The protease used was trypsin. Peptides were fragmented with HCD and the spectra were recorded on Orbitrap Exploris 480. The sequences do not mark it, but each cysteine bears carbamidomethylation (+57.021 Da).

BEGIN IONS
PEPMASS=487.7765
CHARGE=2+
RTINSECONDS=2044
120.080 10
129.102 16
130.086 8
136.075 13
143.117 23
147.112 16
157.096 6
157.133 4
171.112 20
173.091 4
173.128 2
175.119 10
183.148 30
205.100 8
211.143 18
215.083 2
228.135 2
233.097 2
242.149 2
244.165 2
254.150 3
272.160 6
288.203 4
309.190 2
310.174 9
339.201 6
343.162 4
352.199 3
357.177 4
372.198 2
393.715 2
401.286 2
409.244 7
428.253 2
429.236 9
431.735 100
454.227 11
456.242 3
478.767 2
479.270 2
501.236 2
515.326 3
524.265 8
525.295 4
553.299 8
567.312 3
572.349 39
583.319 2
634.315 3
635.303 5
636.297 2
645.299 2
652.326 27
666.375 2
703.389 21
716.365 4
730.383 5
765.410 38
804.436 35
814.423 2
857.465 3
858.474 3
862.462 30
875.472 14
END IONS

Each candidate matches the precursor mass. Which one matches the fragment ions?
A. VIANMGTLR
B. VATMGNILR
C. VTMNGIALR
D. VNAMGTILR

It is B, VATMGNILR. Ion types: b and y; matched: 3 for A, 11 for B, 3 for C and 4 for D.

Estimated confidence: very high, 99%
Annotation:
- a2, 143.117
- b2, 171.112
- y1, 175.119
- a3, 244.165
- b3-H2O, 254.150
- b3, 272.160
- y2, 288.203
- y6^2, 352.199
- y7-H2O^2, 393.715
- y3, 401.286
- y8-H2O^2, 429.236
- precursor-H2O^2, 478.767
- precursor-H2O^2+i, 479.270
- y4, 515.326
- y5, 572.349
- y6, 703.389
- y7, 804.436
- y8-H2O, 857.465
- y8-H2O+i, 858.474
- y8, 875.472